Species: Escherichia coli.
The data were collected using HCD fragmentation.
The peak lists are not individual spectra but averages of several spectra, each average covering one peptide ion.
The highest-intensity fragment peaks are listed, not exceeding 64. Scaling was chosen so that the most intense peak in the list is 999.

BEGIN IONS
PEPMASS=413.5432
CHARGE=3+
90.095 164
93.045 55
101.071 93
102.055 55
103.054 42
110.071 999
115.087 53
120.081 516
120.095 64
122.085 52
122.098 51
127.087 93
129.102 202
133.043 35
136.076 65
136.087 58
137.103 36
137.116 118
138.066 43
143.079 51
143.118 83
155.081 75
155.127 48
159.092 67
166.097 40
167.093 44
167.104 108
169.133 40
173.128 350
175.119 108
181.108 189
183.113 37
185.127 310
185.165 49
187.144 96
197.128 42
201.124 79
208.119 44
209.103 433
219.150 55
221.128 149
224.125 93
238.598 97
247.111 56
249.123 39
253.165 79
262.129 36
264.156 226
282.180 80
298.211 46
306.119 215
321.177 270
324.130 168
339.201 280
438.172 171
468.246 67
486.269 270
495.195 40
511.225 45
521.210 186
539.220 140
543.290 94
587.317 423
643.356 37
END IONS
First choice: HADNTLTFGPR(+10.01), probability 99%
Molecular formula: C47[13C]6H81N13[15N]4O17; Monoisotopic mass: 1237.6079 Da; Matched intensity: 57%; Bond coverage: 9 of 10; Residues the ladder does not order: H1-A2
Matched peaks: immonium H at 110.071; immonium F at 120.081; GP-CO internal at 127.087; GP internal at 155.081; a(2) at 181.108; y(1) at 185.127; b(2) at 209.103; TF-CO internal at 221.128; TF internal at 249.123; y(2) at 282.180; b(3)-H2O at 306.119; b(3) at 324.130; y(3) at 339.201; b(4) at 438.172; y(4) at 486.269; a(5) at 511.225; b(5)-H2O at 521.210; b(5) at 539.220; y(5) at 587.317